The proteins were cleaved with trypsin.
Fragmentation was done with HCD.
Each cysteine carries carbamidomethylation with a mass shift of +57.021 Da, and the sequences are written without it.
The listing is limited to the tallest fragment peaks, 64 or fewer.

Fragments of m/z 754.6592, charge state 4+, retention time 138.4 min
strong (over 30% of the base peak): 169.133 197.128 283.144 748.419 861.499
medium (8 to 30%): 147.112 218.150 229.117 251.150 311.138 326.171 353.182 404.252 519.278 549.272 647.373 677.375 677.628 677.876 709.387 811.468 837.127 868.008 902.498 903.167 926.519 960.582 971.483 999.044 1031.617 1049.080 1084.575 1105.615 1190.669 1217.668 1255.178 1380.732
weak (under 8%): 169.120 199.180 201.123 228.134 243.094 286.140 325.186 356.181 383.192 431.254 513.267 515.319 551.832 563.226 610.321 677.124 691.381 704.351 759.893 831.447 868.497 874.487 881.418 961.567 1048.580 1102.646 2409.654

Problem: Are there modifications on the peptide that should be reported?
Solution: No reportable modification.

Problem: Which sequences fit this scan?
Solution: YFPVEGLNVFDLLKYDAAVITKDSVAK [near certain, 99%]

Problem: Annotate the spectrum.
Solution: 147.112: y1; 169.133: int PV-CO; 197.128: int PV; 201.123: y2-NH3; 218.150: y2; 228.134: int LN; 229.117: int VE; 283.144: a2; 286.140: int VEG; 311.138: b2; 326.171: int PVE; 383.192: int PVEG; 404.252: y4; 431.254: y8++; 519.278: y5; 551.832: y11++; 610.321: int PVEGLN; 647.373: y6; 677.124: y25++++; 748.419: y7; 811.468: y15++; 837.127: y23+++; 861.499: y8; 868.008: y16++; 902.498: y25+++; 960.582: y9; 999.044: y18++; 1031.617: y10; 1048.580: y19++; 1049.080: y19++ iso1; 1102.646: y11; 1105.615: y20++; 1190.669: y22++; 1217.668: y12; 1255.178: y23++; 1380.732: y13